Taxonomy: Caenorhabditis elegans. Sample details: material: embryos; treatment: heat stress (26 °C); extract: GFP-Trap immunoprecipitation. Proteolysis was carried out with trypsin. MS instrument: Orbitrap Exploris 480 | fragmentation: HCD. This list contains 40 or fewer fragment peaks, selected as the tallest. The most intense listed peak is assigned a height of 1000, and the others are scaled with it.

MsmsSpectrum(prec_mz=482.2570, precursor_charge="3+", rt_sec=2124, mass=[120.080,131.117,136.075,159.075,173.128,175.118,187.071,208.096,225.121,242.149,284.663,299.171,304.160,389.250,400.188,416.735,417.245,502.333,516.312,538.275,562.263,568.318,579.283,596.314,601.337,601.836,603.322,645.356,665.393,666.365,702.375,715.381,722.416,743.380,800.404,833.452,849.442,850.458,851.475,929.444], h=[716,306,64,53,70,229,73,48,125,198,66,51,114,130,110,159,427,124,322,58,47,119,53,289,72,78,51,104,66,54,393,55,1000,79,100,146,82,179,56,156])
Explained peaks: F immonium at 120.080; y(3) at 417.245; y(6) at 702.375; y(4) at 516.312; b(5) at 596.314; y(1) at 175.118; b(8) at 929.444; a(5) at 568.318; y(2) at 304.160; b(3) at 400.188; y(5) at 645.356; b(7) at 800.404; y(7) at 849.442; b(6) at 743.380; y(10)++ isotope at 601.836; internal GE at 187.071; y(10)++ at 601.337; a(6) at 715.381; b(5)-NH3 at 579.283; internal GE-CO at 159.075
Sequence: NERPVFGEVLER
Estimated probability: 99%
Calculated monoisotopic mass: 1443.7470 Da
Error: +1.5 ppm
Intensity explained: 55%
Cleavages seen: 9 of 11
Source protein: Raf homolog serine/threonine-protein kinase (lin-45, Q07292)